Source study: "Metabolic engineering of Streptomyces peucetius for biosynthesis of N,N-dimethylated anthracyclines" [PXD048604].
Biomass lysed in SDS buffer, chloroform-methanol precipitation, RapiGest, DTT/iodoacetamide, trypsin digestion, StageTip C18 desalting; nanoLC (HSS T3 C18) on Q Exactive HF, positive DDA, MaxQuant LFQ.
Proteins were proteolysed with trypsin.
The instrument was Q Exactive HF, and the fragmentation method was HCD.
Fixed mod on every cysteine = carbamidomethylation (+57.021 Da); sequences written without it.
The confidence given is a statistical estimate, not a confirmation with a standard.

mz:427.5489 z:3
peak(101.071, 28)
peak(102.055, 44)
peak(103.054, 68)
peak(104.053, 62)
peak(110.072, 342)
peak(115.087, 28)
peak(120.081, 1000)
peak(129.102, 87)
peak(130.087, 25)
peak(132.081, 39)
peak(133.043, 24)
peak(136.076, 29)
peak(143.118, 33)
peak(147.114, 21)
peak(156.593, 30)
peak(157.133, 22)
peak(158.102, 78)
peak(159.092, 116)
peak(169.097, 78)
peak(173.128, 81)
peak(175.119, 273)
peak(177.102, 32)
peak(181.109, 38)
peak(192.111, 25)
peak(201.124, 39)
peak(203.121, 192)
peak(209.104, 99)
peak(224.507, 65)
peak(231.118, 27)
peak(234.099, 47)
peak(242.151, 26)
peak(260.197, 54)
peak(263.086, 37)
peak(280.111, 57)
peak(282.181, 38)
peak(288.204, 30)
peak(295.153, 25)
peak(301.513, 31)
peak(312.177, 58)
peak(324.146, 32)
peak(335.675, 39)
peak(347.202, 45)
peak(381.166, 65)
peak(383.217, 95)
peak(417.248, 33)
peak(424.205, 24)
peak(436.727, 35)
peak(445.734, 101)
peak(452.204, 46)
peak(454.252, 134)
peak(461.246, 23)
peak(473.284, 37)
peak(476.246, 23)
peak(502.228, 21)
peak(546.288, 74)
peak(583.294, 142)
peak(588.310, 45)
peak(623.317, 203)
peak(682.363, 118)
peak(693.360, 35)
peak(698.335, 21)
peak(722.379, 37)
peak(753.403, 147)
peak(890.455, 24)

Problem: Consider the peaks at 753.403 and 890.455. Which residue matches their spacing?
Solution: The gap equals 137.052 and corresponds to histidine (H), which has a residue mass of 137.059.

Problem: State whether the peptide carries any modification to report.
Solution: No, nothing to report.

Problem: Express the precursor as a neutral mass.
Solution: Mass (neutral) 1279.625 Da, computed as (m/z − 1.00728) × 3.

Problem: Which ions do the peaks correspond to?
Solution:
- 175.119: y1 +R
- 312.177: y2 +H
- 156.593: y2++
- 383.217: y3 +A
- 192.111: y3++
- 454.252: y4 +A
- 583.294: y5 +E
- 682.363: y6 +V
- 753.403: y7 +A
- 890.455: y8 +H
- 445.734: y8++
- 698.335: b6
- 295.153: y2-NH3
- 436.727: y8-H2O++
- 177.102: a2
- 181.109: int. HA-CO
- 209.104: int. HA
- 324.146: int. WH
- 381.166: int. GWH
- 452.204: int. GWHA
- 102.055: imm(E)
- 110.072: imm(H)
- 120.081: imm(F)
- 159.092: imm(W)

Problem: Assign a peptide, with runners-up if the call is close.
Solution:
1. FGWHAVEAAHR (confidence 99%)

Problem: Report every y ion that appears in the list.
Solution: y1, y2, y3, y4, y5, y6, y7 and y8.

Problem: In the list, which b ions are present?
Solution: b6.

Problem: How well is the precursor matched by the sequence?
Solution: By calculation the m/z is 427.5476, which means an error of +3.0 ppm.

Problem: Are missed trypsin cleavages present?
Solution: None present.